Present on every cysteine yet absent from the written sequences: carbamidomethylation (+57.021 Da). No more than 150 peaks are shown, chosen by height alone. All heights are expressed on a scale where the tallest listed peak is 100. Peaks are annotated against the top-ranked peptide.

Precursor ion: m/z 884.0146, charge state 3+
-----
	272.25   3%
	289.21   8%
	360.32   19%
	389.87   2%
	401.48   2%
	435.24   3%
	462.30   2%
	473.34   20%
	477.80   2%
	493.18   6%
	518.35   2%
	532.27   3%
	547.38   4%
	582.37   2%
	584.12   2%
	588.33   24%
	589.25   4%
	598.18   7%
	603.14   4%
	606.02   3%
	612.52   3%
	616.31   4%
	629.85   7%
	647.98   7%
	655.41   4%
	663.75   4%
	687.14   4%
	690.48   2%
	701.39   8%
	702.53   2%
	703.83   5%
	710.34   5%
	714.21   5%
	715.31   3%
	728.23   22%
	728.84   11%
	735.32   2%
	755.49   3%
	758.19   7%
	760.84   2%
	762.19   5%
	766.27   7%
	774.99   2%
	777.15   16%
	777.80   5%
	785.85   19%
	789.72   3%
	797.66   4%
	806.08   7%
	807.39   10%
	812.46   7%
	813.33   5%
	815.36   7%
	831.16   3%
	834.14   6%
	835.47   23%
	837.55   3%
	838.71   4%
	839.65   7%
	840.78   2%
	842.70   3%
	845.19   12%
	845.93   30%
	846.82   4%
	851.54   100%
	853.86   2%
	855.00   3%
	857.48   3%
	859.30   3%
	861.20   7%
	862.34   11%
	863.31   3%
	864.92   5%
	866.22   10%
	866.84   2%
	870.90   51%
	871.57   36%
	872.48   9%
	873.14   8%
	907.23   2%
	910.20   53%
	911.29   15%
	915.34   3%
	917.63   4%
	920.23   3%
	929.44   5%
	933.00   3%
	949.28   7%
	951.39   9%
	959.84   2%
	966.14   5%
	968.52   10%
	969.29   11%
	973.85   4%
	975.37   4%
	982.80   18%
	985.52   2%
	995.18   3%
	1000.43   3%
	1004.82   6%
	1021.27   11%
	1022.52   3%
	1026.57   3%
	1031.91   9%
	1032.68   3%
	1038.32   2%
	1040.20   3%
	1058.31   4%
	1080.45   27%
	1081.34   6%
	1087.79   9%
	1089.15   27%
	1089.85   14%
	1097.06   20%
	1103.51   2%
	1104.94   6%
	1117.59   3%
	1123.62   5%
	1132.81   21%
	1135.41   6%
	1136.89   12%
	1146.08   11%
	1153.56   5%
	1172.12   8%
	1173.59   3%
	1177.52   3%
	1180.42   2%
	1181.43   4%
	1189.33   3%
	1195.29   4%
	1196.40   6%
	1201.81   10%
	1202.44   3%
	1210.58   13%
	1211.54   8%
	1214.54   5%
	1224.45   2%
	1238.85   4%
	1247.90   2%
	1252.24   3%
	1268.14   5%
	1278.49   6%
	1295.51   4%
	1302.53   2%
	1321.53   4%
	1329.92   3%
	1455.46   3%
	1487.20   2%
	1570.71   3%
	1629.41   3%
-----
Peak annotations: 289.21 is y2 +NR; 360.32 is y3 +A; 473.34 is y4 +L; 588.33 is y5 +D; 701.39 is y6 +L; 1021.27 is y8 +CC; 1135.41 is y9 +N; 1295.51 is y10 +C; 728.23 is y11++ +C; 1570.71 is y12 +D; 785.85 is y12++; 870.90 is y14++ +GL; 969.29 is y16++ +PV; 1210.58 is y19++ +CRS(+79.97); 547.38 is b4; 714.21 is b5 +S(+79.97); 910.20 is b7 +PV; 1080.45 is b9 +GL; 1031.91 is b16++; 1089.15 is b17++ +D; 1146.08 is b18++ +L; 616.31 is b5-H3PO4; 812.46 is b7-H3PO4; 766.27 is b13-H3PO4++; 982.80 is b16-H3PO4++; 1097.06 is b18-H3PO4++; 1136.89 is b18-H2O++; 1132.81 is b19-H3PO4++; 862.34 is y14-NH3++ or y14-H2O++; 851.54 is precursor-H3PO4+++; 589.25 is y5 isotope; 702.53 is y6 isotope; 715.31 is b5 isotope; 911.29 is b7 isotope; 1081.34 is b9 isotope
Best match: TECRS(+79.97)PVGLDCCNCCLDLANR
Assignment confidence: 0.99
Bond coverage: 14 of 20 | Measured neutral mass: 2649.022 Da | Order not shown by the fragments: T1-E2, C3-R4, P6-V7, G8-L9, N20-R21

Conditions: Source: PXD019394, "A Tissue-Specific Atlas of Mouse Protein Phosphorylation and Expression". The biological material was derived from Mus musculus. Recorded for this sample: run type: fraction series; material: testis; extract: phosphopeptides, SCX-IMAC enrichment; fraction: 8. Digestion of the proteins employed trypsin. Instrument: LTQ Orbitrap; fragmentation: CID. The fragment scans are low resolution (about ±0.5 m/z).